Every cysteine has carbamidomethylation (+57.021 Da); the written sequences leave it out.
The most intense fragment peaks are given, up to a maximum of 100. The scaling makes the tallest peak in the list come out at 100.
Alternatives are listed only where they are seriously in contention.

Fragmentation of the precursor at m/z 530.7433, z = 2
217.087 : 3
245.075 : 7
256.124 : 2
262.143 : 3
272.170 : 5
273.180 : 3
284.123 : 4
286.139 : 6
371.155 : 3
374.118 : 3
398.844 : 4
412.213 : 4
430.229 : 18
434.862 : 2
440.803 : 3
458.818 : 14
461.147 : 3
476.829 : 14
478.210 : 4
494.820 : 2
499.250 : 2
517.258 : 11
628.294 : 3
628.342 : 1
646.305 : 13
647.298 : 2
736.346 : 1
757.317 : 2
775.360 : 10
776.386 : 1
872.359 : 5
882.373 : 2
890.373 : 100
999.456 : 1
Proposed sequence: AVDEESPADK
Confidence in the match: high, 99%
Could also be: -
Elemental formula: C43H69N11O20 | Intensity explained: 70% | Cleavages seen: 6 of 9 | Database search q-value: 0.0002 | Residues whose order the peaks leave open: A1-V2, P7-A8, D9-K10
Marked peaks:
262.143 → y2
430.229 → y4
517.258 → y5
646.305 → y6
890.373 → y8
286.139 → b3
412.213 → y4-H2O
499.250 → y5-H2O
628.294 → y6-H2O
872.359 → y8-H2O
245.075 → int DE
284.123 → int PAD
371.155 → int SPAD
374.118 → int DEE

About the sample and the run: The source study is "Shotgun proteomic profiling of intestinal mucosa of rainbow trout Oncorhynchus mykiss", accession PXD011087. The sample was obtained from Oncorhynchus mykiss. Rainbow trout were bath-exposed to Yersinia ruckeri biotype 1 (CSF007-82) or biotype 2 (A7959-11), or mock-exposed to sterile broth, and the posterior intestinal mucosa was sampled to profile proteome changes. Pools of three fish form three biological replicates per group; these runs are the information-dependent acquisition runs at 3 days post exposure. The sample: material: posterior intestinal mucosa; treatment: Yersinia ruckeri biotype 2 (A7959-11) bath exposure; time: 3 days post exposure; extract: FASP tryptic digest. Cleaved with trypsin. Mass spectrometer: TripleTOF 5600.